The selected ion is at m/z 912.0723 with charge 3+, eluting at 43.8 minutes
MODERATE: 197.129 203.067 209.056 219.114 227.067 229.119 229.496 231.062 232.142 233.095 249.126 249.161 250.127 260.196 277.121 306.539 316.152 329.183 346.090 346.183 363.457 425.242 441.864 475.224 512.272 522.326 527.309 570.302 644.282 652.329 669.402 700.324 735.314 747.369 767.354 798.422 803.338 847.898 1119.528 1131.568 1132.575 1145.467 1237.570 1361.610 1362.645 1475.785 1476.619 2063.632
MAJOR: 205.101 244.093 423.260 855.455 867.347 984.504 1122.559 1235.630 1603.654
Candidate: DQEDEIHMFLDDDFEGEFVYLK
Match probability: 0.99
PTMs: none
Formula: C123H172N26O43S
Share of listed intensity explained: 38%
Bond coverage: 11 of 21
Marked peaks: b2-NH3 = 227.067, b2 = 244.093, y2 = 260.196, DDD internal = 346.090, y3 = 423.260, y4 = 522.326, y5 = 669.402, y7 = 855.455, b7 = 867.347, y8 = 984.504, y9 = 1131.568, y9 13C = 1132.575, b9 = 1145.467, y11 = 1361.610

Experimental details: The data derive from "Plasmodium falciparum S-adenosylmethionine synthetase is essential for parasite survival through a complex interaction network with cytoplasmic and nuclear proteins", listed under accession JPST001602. Conditions of this sample: organism: Plasmodium falciparum; strain: NF54; extract: streptavidin pull-down of biotinylated proteins; method: nanoLC-MS/MS Orbitrap Exploris 480 DDA positive mode. Cleavage enzyme: trypsin. Note that fragmentation was by HCD.